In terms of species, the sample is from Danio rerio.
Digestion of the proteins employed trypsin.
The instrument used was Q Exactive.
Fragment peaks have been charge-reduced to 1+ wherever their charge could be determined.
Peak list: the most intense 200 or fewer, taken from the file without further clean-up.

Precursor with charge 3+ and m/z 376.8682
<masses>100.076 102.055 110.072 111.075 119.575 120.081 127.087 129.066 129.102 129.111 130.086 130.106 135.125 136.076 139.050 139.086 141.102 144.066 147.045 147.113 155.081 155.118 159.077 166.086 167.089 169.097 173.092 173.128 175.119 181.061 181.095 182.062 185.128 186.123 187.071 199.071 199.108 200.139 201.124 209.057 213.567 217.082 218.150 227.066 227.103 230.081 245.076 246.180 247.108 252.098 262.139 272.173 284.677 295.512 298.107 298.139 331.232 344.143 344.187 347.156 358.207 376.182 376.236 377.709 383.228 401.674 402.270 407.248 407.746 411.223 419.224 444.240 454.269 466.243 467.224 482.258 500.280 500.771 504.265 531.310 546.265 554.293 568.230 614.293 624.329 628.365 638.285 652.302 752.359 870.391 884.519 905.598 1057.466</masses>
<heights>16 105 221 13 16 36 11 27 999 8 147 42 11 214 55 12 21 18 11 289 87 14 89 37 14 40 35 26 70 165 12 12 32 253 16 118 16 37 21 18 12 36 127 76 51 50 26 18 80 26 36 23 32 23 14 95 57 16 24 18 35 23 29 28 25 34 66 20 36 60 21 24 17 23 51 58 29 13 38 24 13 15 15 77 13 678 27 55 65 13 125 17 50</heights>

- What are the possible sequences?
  {"EDAGKPEALAK": 0.99}

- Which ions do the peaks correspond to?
  102.055 [a1] | 129.102 [y1-18] | 130.086 [y1-17] | 130.106 [y1-18 isotope] | 147.113 [y1] | 200.139 [y2-18] | 201.124 [y2-17] | 217.082 [a2] | 218.150 [y2] | 227.066 [b2-18] | 245.076 [b2] | 295.512 [y9^3] | 298.107 [b3-18] | 298.139 [PEA internal] | 331.232 [y3] | 402.270 [y4] | 407.248 [y8^2] | 411.223 [PEAL internal] | 482.258 [PEALA internal] | 500.280 [y10^2] | 531.310 [y5] | 628.365 [y6] | 884.519 [y9]